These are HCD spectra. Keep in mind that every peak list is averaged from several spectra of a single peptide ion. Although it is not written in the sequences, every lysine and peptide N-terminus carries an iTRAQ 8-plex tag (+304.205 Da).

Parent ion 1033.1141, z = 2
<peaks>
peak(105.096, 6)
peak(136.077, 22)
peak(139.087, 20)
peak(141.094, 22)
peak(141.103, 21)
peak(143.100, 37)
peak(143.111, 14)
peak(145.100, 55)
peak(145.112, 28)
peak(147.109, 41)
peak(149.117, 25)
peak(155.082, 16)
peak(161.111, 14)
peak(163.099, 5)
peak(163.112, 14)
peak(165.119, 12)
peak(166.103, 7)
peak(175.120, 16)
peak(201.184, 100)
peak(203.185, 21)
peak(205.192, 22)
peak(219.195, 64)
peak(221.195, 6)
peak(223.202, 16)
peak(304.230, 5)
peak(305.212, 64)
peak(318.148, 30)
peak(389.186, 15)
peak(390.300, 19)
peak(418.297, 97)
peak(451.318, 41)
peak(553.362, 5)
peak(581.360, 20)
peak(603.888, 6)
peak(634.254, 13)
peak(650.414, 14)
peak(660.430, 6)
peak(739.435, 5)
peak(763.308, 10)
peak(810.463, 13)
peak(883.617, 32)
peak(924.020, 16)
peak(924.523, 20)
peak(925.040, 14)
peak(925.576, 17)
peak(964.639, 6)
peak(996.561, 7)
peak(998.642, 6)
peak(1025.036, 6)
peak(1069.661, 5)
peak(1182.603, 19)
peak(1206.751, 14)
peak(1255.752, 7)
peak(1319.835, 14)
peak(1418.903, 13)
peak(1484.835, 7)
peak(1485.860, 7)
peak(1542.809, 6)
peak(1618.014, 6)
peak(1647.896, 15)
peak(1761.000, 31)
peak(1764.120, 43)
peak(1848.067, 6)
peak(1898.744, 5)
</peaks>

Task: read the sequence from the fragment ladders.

With a charge of 2+, the precursor at m/z 1033.1141 amounts to 2064.214 Da as a neutral molecule.

Reading from the C-terminal end, the y series starts at water plus a proton (19.018):
y1 451.318: +432.300 = K(+304.21)
y2 883.617: +432.299 = K(+304.21)
y3 998.642: +115.025 = D
y4 1069.661: +71.019 = A
y5 1255.752: +186.091 = W
Gap from the last y ion to MH+: 809.47 = a stretch that the mass alone does not identify

Reading from the N-terminal end, the b series starts at a proton (1.007):
b1 418.297: +417.290 = L/I with the terminal +304.21
b2 581.360: +163.063 = Y
b4 739.435: +158.075 = maybe A + S, or G + T; order not shown
b5 810.463: +71.028 = A
b6 996.561: +186.098 = W

Combined: LY{158.075}AWADKK. These steps give only the mass of each gap. Read L as L or I.

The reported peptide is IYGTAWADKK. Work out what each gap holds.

158.075: GT, 158.069 by calculation
Calculated mass 2064.214 Da; observed 2064.214 Da.

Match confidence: confident, 99%
Labelled peaks: b1 = 418.297; cleaved tag = 305.212; y1 = 451.318; y2 = 883.617; Y immonium = 136.077; b2 = 581.360; a1 = 390.300; b8 = 1182.603; y9 = 1647.896; b5 = 810.463; y8 iso1 = 1485.860; y8 = 1484.835; y5 = 1255.752; b6 = 996.561; y3 = 998.642; a2 = 553.362; b4 = 739.435; y4 = 1069.661